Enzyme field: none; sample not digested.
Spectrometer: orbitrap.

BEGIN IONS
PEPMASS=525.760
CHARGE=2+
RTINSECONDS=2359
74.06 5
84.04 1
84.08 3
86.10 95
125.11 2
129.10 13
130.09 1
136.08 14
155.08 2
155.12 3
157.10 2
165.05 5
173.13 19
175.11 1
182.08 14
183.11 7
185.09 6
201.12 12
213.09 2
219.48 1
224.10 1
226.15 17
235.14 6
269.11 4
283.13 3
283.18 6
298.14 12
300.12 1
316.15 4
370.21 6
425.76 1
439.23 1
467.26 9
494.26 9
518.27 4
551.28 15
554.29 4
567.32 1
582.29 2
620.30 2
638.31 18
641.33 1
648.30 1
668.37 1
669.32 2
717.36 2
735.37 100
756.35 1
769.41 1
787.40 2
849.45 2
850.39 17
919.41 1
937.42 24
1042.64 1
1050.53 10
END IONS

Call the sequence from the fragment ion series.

The precursor at m/z 525.760, charge 2+, has a neutral mass of 1049.505 Da.

y series, read from the C-terminus, starting from water plus a proton (19.018):
y1 182.08: +163.06 = Y
y2 269.11: +87.03 = S
y4 494.26: +225.15 = a gap (could be K + P, in either order)
y5 551.28: +57.02 = G
y6 638.31: +87.03 = S
y7 735.37: +97.06 = P
y8 850.39: +115.02 = D
y9 937.42: +87.03 = S
From the end of the y ladder to the whole peptide (MH+): 113.09 = L/I

Stepping through the b ions from the N-terminus, beginning from a proton (1.007):
b2 201.12: +200.11 = a gap (could be L/I + S, or T + V, in either order)
b3 316.15: +115.03 = D

Sequence with mass gaps: LSDPSG[225.15]SY. Leu and Ile weigh the same, so both are written L.

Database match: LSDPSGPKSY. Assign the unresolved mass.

- PK: calculated 225.148, observed 225.15
Whole peptide: calculated 1049.503 Da, measured 1049.505.

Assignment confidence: 0.99
Peaks accounted for: y(1) 182.08; y(2) 269.11; y(4) 494.26; y(5) 551.28; y(6) 638.31; y(7) 735.37; y(8) 850.39; y(9) 937.42; b(2) 201.12; b(3) 316.15; y(6)-H2O 620.30; y(7)-H2O 717.36; y(9)-H2O 919.41; b(2)-H2O 183.11; b(3)-H2O 298.14; a(2) 173.13; internal-GP 155.08; internal-PS-CO 157.10; internal-PS 185.09; internal-DP 213.09; internal-PK 226.15; internal-GPK 283.18; internal-SDP 300.12; internal-SGPK 370.21; internal-PSGPK 467.26; internal-PSGPKS 554.29; Imm-K-NH3 84.08; Imm-L/I 86.10; Imm-Y 136.08